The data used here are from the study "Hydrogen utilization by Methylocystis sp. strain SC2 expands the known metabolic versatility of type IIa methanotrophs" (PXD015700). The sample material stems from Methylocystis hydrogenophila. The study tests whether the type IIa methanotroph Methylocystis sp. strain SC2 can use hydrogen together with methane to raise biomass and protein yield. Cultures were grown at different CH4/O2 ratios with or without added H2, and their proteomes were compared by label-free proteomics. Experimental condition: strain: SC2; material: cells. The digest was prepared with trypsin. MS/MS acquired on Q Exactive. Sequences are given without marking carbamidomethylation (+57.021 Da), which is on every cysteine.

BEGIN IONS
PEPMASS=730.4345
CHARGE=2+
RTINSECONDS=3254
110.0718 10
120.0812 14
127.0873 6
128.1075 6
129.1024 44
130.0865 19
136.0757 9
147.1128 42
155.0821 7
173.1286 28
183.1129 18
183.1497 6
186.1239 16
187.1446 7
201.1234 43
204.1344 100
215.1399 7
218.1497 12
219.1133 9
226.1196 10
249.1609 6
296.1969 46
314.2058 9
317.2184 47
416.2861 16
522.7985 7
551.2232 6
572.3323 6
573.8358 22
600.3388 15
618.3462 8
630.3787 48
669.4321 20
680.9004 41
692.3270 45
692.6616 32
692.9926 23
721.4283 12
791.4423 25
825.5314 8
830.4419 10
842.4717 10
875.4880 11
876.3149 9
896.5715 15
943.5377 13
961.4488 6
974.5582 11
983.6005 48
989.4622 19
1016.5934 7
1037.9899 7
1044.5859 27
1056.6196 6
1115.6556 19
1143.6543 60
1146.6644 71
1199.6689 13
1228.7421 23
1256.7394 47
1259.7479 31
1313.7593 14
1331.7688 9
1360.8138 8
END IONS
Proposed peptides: {"VTIYSARPGVVIGK": "99%"}
Modified residues: none
Chemical formula: C67H114N18O18
Precursor error: -1.0 ppm
Matched intensity: 75%
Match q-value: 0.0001
Residues whose order the peaks leave open: P8-V10
Ion assignments:
147.1128	y1
204.1344	y2
317.2184	y3
416.2861	y4
669.4321	y7
825.5314	y8
896.5715	y9
983.6005	y10
1146.6644	y11
573.8358	y11++
1259.7479	y12
630.3787	y12++
680.9004	y13++
201.1234	b2
314.2058	b3
791.4423	b7
1044.5859	b10
522.7985	b10++
1143.6543	b11
572.3323	b11++
1256.7394	b12
1313.7593	b13
129.1024	y1-H2O
130.0865	y1-NH3
186.1239	y2-H2O
183.1129	b2-H2O
296.1969	b3-H2O
173.1286	a2
1016.5934	a10
1115.6556	a11
1228.7421	a12
721.4283	parent-H2O++
127.0873	internal PG-CO
155.0821	internal PG
187.1446	internal TI-CO
215.1399	internal TI
136.0757	Y immonium
Looks chimeric with: IPGCTYCHPQVASVGLTEAK [z=3] - y2 218.1497, y6 618.3462, y9 875.4880, y10 974.5582, y12 1199.6689